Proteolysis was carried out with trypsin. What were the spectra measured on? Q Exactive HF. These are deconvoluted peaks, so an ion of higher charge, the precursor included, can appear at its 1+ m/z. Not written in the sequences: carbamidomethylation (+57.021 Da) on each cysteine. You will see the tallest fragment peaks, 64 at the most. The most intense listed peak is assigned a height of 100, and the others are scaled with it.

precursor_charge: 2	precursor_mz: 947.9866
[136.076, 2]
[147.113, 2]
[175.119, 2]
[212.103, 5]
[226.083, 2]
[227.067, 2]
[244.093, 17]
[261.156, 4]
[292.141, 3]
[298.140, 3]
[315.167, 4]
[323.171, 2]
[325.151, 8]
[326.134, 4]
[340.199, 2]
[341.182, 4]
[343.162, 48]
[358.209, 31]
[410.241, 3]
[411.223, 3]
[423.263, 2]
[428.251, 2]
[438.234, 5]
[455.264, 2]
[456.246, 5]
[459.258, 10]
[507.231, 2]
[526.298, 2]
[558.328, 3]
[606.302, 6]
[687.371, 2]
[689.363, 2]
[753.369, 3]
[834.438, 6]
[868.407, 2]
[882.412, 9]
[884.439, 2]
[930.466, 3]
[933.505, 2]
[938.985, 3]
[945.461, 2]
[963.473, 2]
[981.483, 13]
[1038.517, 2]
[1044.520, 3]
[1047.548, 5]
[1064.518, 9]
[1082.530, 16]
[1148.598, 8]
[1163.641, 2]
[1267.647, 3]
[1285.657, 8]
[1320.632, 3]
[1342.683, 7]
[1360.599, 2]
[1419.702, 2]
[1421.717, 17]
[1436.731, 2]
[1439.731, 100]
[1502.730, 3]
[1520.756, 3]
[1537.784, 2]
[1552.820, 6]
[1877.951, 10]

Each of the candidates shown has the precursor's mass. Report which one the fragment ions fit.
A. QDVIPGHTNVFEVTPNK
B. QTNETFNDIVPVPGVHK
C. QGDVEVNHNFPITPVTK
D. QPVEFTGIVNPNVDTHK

A, i.e. QDVIPGHTNVFEVTPNK.

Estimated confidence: 99%
Peak annotations: 147.113 [y1]; 261.156 [y2]; 358.209 [y3]; 459.258 [y4]; 558.328 [y5]; 687.371 [y6]; 834.438 [y7]; 933.505 [y8]; 1047.548 [y9]; 1148.598 [y10]; 1285.657 [y11]; 1342.683 [y12]; 1439.731 [y13]; 1552.820 [y14]; 244.093 [b2]; 343.162 [b3]; 456.246 [b4]; 1436.731 [b13]; 340.199 [y3-H2O]; 341.182 [y3-NH3]; 1267.647 [y11-H2O]; 1421.717 [y13-H2O]; 226.083 [b2-H2O]; 227.067 [b2-NH3]; 325.151 [b3-H2O]; 326.134 [b3-NH3]; 438.234 [b4-H2O]; 1044.520 [b10-NH3]; 1320.632 [b12-NH3]; 1419.702 [b13-NH3]; 315.167 [a3]; 428.251 [a4]; 938.985 [precursor-H2O++]; 212.103 [int. PN]; 292.141 [int. PGH]; 507.231 [int. PGHTN]; 606.302 [int. PGHTNV]